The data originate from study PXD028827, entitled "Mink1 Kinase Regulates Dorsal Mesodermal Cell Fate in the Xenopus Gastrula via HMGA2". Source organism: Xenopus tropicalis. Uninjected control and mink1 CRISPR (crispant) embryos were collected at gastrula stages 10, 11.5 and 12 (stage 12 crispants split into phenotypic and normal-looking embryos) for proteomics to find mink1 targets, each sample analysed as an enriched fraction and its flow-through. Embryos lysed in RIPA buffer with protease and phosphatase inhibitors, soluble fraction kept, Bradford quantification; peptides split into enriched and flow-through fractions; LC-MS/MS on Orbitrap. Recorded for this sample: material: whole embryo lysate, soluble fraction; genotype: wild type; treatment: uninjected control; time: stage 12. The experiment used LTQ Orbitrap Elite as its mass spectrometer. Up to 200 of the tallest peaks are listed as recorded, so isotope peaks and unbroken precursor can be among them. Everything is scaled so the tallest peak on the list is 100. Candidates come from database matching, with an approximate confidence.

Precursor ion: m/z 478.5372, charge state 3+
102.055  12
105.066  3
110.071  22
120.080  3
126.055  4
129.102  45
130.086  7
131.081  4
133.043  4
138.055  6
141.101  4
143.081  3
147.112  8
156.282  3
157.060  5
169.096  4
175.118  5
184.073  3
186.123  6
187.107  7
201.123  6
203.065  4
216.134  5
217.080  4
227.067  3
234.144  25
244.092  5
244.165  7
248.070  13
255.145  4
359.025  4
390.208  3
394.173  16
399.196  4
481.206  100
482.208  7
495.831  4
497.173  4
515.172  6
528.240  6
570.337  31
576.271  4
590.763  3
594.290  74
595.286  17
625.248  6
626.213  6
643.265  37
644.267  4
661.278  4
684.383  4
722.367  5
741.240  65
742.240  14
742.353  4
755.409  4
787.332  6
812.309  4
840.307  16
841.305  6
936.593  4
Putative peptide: KGS[Phospho]GSEDVISC[Carbamidomethyl]SK
P(correct): 0.70
Lower-ranked matches: KGSGS[Phospho]EDVISC[Carbamidomethyl]SK - 0.30
Same sequence; the site is what is uncertain.
Precursor neutral mass: 1432.590 Da
Peak assignments for the first candidate:
147.112  y1
234.144  y2
394.173  y3
481.206  y4
594.290  y5
186.123  b2
497.173  b5
626.213  b6
741.240  b7
840.307  b8
129.102  y1-H2O
130.086  y1-NH3
216.134  y2-H2O
576.271  y5-H2O
169.096  b2-NH3
255.145  b3-H3PO4
399.196  b5-H3PO4
528.240  b6-H3PO4
643.265  b7-H3PO4
812.309  a8
201.123  internal IS
217.080  internal SE
248.070  internal SC[Carbamidomethyl]
102.055  E immonium
133.043  C(cam) immonium
482.208  y4 iso1
595.286  y5 iso1
644.267  b7-H3PO4 iso1
742.240  b7 iso1
841.305  b8 iso1